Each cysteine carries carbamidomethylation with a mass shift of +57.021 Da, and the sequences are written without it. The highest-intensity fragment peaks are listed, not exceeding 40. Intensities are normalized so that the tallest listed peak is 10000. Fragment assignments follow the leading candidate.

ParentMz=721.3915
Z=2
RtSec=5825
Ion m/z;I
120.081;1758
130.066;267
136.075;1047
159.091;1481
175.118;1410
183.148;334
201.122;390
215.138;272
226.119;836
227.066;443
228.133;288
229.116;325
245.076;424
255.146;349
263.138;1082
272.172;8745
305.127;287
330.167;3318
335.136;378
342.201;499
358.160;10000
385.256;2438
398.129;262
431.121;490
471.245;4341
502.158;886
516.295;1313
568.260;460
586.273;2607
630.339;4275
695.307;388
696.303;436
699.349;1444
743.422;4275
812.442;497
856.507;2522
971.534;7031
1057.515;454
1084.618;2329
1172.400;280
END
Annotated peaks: y_1 +R 175.118; y_2 +P 272.172; y_3 +I 385.256; y_4 +M 516.295; y_5 +N 630.339; y_6 +L 743.422; y_7 +I 856.507; y_8 +D 971.534; y_9 +L 1084.618; b_2 +[+27.9949]-TD 245.076; b_3 +L 358.160; b_4 +L 471.245; b_5 +D 586.273; b_6 +I 699.349; b_7 +L 812.442; b_9 +NM 1057.515; y_2-NH3 255.146; b_2-H2O 227.066; b_5-H2O 568.260; a_3 330.167; DL-CO internal 201.122; LN internal 228.133; DL internal 229.116; DLL internal 342.201
Putative IDs:
  [+27.9949]-TDLLDILNMIPR - 85%
PTMs: formylation on the N-terminus
Theoretical neutral mass: 1440.7647 Da
Error: +2.6 ppm
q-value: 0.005
Protein match: Uncharacterized protein (PSYICH_LOCUS13462, A0A9P0GL72)
Species: Psylliodes chrysocephalus
Precursor neutral mass: 1440.768 Da

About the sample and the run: Sample from Psylliodes chrysocephalus. Recorded for this sample: material: whole body, adult females (pool of 4). The peptides result from digestion with trypsin. Recorded with HCD fragmentation (instrument: Q Exactive).